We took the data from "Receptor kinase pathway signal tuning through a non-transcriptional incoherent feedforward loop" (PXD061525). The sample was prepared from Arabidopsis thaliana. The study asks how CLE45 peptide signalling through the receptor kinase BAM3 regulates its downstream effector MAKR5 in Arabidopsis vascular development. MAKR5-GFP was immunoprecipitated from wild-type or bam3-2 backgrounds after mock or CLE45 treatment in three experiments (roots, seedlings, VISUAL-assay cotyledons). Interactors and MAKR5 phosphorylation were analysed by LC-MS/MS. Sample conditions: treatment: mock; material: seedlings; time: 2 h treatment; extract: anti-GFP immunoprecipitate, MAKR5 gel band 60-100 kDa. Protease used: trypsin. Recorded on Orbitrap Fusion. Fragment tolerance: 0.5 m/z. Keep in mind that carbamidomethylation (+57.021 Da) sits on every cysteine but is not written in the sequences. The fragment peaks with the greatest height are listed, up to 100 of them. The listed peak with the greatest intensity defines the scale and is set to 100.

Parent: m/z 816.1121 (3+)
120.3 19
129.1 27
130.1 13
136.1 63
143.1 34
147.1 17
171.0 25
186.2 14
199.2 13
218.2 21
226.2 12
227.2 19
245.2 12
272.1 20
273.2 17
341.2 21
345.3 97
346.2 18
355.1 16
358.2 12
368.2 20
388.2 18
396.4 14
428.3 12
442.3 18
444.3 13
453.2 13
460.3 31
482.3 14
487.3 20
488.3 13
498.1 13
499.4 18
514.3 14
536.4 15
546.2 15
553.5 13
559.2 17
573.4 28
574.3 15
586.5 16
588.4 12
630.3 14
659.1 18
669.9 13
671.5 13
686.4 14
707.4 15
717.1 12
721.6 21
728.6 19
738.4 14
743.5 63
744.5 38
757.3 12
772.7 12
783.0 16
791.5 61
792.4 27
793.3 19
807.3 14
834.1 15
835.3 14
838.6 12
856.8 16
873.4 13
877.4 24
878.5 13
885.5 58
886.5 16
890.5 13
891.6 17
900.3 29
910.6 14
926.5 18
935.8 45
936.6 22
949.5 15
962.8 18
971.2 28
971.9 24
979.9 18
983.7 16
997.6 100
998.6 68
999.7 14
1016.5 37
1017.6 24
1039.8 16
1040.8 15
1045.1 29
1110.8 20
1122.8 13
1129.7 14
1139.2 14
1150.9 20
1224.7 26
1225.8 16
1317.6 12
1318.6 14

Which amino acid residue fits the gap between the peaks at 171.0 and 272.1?
gap=101.1; residue=threonine (T); residue mass=101.0

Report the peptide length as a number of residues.
A total of 25 residues.

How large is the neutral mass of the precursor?
The calculation (m/z − 1.00728) × 3 returns 2445.314 Da.

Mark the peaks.
147.1 = y1; 218.2 = y2; 388.2 = y4; 487.3 = y5; 997.6 = y10; 1110.8 = y11; 1224.7 = y12; 935.8 = y19++; 971.2 = y20++; 171.0 = b2; 272.1 = b3; 1150.9 = b24++; 341.2 = b4-H2O; 559.2 = b6-H2O; 630.3 = b7-H2O; 143.1 = a2; 499.4 = y10++ or y15+++; 900.3 = y18++ or y9; 998.6 = y10 iso1; 1225.8 = y12 iso1

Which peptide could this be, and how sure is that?
1. GLTSFAASESTGLNLPGDKIVGLAK: 99%

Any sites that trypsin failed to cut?
1, on the C-terminal side of K19.

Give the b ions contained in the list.
b2, b3 and b24.